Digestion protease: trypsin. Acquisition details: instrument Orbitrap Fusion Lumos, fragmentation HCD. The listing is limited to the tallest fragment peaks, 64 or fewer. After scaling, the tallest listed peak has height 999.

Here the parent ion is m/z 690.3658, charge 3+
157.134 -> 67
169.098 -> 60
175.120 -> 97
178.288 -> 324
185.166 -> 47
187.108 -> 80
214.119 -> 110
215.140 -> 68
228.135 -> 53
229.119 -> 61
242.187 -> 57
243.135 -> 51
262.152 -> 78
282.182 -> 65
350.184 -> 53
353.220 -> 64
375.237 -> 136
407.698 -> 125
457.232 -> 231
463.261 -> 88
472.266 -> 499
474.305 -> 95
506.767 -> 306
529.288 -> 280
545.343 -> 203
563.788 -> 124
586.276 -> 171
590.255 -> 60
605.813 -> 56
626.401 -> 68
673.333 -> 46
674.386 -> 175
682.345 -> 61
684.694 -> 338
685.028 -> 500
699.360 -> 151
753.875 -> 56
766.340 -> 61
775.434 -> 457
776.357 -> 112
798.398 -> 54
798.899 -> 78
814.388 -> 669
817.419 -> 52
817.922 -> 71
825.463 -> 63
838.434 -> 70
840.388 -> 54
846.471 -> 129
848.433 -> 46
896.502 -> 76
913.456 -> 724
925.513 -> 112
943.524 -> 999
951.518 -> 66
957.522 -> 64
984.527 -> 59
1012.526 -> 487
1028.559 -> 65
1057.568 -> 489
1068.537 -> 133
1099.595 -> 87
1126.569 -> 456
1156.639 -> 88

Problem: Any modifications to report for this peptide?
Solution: No modification to report.

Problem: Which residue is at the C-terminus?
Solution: R = arginine.

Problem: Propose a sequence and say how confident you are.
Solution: RGDAWIDVVNPATEAVISR
Assignment confidence: 99%

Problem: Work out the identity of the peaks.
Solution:
y9: 943.524
b8: 913.456
b7: 814.388
precursor-17^3+i: 685.028
y9^2: 472.266
y10: 1057.568
b9: 1012.526
y7: 775.434
b10: 1126.569
precursor-17^3: 684.694
b9^2: 506.767
y10^2: 529.288
b8^2: 457.232
y5: 545.343
y6: 674.386
b5: 586.276
b6: 699.360
y3: 375.237
y8: 846.471
b7^2: 407.698
b10^2: 563.788
y9-18: 925.513
internal VN: 214.119
y1: 175.120
y4: 474.305
y9-18^2: 463.261
y11: 1156.639
y2: 262.152
b15^2+i: 798.899
internal ID: 229.119
internal PA: 169.098
a9: 984.527
b14-18^2: 753.875
b15^2: 798.398
b6^2: 350.184

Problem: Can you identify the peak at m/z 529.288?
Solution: What appears at m/z 529.288 is y10^2, namely the last 10 residues (NPATEAVISR), charge 2+.

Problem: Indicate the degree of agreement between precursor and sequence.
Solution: Referenced to the computed m/z of 690.3640, the error is +2.6 ppm.

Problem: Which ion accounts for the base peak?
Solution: The signal at m/z 943.524 is annotated y9: the last 9 residues (PATEAVISR), charge 1+.